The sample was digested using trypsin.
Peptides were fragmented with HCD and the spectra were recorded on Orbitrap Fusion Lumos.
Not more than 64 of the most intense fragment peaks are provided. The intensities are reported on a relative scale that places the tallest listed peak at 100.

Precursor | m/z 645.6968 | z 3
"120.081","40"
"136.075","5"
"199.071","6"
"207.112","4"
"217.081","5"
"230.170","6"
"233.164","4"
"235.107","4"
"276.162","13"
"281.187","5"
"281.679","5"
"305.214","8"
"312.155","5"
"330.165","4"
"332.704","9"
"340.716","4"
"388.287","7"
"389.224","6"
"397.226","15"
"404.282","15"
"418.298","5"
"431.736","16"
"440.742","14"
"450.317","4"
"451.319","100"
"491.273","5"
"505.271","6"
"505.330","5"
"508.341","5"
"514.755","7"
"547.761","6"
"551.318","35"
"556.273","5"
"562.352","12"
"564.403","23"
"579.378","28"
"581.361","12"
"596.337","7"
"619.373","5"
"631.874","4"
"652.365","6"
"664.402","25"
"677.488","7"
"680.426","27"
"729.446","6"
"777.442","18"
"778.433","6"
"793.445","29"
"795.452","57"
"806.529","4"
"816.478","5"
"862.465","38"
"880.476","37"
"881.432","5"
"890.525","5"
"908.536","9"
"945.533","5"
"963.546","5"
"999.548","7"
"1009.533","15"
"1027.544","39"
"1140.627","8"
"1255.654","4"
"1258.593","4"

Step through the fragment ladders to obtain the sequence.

The neutral mass calculated from the precursor m/z 645.6968 and charge 3+ is 1934.069 Da.

y series, reading in from the C-terminus, initial value water plus a proton (19.018):
y1 451.319: +432.301 = K(+304.21)
y2 579.378: +128.059 = Q
y3 680.426: +101.048 = T
y4 795.452: +115.026 = D
y5 908.536: +113.084 = L/I
Gap between the last y ion and the whole peptide (MH+): 1026.54 = an unread stretch

Take a proton (1.007) as the start and read the b series from the N-terminus:
b1 404.282: +403.275 = V with the terminal +304.21
b2 551.318: +147.036 = M(+15.99)
b3 664.402: +113.084 = L/I
b4 793.445: +129.043 = E
b5 880.476: +87.031 = S
b6 1027.544: +147.068 = F
b7 1140.627: +113.083 = L/I
b8 1255.654: +115.027 = D
From: last b ion; to: whole peptide (MH+ - H2O); difference: 661.41 = an unread stretch

The sequence assigned to this spectrum is [+304.2071]-VM[+15.9949]LESFIDTQK[+304.2071], and its computed mass is 1934.068 Da. Note that the steps do not separate L from I.

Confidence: 0.99
Ions assigned: y1 = 451.319; y2 = 579.378; y3 = 680.426; y3²⁺ = 340.716; y4 = 795.452; y5 = 908.536; b1 = 404.282; b2 = 551.318; b3 = 664.402; b4 = 793.445; b5 = 880.476; b6 = 1027.544; b7 = 1140.627; b8 = 1255.654; y2-NH3 = 562.352; y2-NH3²⁺ = 281.679; y4-H2O = 777.442; y4-NH3 = 778.433; y4-H2O²⁺ = 389.224; y5-H2O = 890.525; b4-CH4SO = 729.446; b5-CH4SO = 816.478; b5-H2O = 862.465; b6-CH4SO = 963.546; b6-H2O = 1009.533; a6 = 999.548; int. ES-H2O = 199.071; int. SF-CO = 207.112; int. ES = 217.081; int. SF = 235.107; int. LES-H2O = 312.155; int. LES = 330.165; Imm-F = 120.081; cleaved tag = 305.214